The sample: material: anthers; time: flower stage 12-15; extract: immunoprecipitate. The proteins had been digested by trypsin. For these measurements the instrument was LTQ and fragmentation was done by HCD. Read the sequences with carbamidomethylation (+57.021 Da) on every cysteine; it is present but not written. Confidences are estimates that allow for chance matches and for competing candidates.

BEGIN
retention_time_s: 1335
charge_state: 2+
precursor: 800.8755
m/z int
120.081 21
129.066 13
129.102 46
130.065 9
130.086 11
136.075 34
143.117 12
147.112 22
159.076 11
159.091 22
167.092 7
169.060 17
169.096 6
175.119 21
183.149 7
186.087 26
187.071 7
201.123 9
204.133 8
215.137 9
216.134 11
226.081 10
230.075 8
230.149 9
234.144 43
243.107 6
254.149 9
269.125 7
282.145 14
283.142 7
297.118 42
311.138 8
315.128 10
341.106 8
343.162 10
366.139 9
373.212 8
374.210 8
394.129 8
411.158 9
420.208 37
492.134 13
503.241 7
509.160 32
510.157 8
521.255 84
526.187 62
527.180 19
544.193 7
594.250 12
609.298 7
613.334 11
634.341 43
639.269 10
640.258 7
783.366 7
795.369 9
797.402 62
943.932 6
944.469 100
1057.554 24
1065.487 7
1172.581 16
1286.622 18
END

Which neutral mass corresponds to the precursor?
Subtract 1.00728 from the m/z and multiply the result by 2: 1599.736 Da.

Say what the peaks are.
147.112	y1 +K
234.144	y2 +S
420.208	y4 +GE
521.255	y5 +T
634.341	y6 +I
797.402	y7 +Y
944.469	y8 +F
1057.554	y9 +I
1172.581	y10 +D
1286.622	y11 +N
187.071	b2 +EG
315.128	b3 +Q
544.193	b5 +ND
129.102	y1-H2O
130.086	y1-NH3
216.134	y2-H2O
503.241	y5-H2O
169.060	b2-H2O
297.118	b3-H2O
411.158	b4-H2O
526.187	b5-H2O
639.269	b6-H2O
640.258	b6-NH3
159.076	a2
186.087	int(GQ)
215.137	int(IT)
230.075	int(ND)
243.107	int(QN)
283.142	int(FY-CO)
311.138	int(FY)
343.162	int(NDI)
120.081	imm F
136.075	imm Y

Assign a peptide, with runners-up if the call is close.
- EGQNDIFYITGESK, probability 99%